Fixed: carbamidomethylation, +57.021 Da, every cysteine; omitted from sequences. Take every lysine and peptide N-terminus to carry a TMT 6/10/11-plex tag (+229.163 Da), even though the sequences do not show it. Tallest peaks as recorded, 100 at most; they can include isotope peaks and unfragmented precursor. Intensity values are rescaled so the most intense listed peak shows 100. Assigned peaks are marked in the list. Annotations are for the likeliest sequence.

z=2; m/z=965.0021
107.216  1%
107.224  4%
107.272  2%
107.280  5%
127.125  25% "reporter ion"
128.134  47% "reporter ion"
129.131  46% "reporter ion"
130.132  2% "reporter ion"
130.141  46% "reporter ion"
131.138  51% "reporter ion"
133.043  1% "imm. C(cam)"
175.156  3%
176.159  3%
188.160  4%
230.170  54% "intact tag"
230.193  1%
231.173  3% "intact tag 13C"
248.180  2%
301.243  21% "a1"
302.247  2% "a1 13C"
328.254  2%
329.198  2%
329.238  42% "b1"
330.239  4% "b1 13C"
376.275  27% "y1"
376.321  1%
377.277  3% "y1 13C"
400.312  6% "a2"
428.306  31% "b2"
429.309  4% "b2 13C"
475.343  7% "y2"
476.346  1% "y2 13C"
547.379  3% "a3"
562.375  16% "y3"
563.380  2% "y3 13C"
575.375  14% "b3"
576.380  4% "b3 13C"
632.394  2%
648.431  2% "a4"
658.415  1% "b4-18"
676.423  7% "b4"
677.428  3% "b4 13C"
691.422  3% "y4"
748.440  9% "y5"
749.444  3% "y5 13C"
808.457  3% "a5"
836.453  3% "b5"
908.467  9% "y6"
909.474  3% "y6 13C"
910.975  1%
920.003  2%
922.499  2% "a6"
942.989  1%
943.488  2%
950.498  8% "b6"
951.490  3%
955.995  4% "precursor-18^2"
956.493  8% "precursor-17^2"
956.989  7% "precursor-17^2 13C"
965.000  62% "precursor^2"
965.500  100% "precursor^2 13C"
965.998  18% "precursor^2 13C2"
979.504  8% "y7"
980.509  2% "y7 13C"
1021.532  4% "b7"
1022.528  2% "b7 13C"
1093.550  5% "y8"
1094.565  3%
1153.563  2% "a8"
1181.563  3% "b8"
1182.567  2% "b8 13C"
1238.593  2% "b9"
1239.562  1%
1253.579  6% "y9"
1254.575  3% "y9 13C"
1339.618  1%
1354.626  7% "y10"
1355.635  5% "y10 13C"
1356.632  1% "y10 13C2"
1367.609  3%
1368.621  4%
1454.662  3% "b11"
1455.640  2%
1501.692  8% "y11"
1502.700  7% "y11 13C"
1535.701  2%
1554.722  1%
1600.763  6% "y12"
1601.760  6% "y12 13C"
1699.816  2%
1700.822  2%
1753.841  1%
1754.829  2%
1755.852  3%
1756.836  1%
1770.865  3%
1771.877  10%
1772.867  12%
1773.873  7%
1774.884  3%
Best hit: VVFTCNACGESVK
Conf.: 0.99
Modifications: only the fixed ones; Intensity explained: 88%; Cleavages seen: 12 of 12; Protein: Cell growth-regulating nucleolar protein (LYAR, A0A8V0Y4W0); Organism: Gallus gallus; Residues whose order the peaks leave open: none

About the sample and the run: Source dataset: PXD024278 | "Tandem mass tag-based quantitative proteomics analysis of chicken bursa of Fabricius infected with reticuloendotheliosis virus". Sample source (organism): Gallus gallus. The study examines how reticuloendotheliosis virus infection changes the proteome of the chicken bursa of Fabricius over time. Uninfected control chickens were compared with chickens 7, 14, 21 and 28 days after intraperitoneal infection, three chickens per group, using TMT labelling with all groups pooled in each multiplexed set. Peptides were generated by digestion with trypsin. Precursors were fragmented using HCD; instrument: Q Exactive Plus.